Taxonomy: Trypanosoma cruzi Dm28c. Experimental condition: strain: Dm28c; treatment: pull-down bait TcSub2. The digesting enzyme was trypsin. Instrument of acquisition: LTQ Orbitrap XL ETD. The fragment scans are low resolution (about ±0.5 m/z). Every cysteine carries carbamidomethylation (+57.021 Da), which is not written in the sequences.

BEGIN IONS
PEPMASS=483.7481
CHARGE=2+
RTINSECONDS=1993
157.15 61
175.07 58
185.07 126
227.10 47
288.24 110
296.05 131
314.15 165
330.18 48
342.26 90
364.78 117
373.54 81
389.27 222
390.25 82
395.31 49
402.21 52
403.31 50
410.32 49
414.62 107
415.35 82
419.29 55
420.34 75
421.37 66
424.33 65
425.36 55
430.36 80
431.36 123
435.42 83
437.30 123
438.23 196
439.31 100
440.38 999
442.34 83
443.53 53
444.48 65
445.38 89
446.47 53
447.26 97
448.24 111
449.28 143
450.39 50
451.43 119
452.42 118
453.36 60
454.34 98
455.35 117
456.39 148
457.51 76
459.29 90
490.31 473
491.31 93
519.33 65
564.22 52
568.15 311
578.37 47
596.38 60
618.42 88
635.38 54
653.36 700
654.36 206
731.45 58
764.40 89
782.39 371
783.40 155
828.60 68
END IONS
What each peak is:
m/z 175.07: y1
m/z 288.24: y2
m/z 389.27: y3
m/z 490.31: y4
m/z 653.36: y5
m/z 782.39: y6
m/z 440.38: y7 2+
m/z 185.07: b2
m/z 314.15: b3
m/z 578.37: b5
m/z 635.38: y5-H2O
m/z 296.05: b3-H2O
m/z 459.29: b4-H2O
m/z 764.40: y6-H2O or a7
m/z 390.25: y3 iso1
m/z 491.31: y4 iso1
m/z 654.36: y5 iso1
m/z 783.40: y6 iso1
Assignment: SPEYTTLR
Match probability: 99%
Lower-ranked matches: none close
Calculated mass: 965.4818 Da
Error: -0.2 ppm
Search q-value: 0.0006
Measured neutral mass: 965.482 Da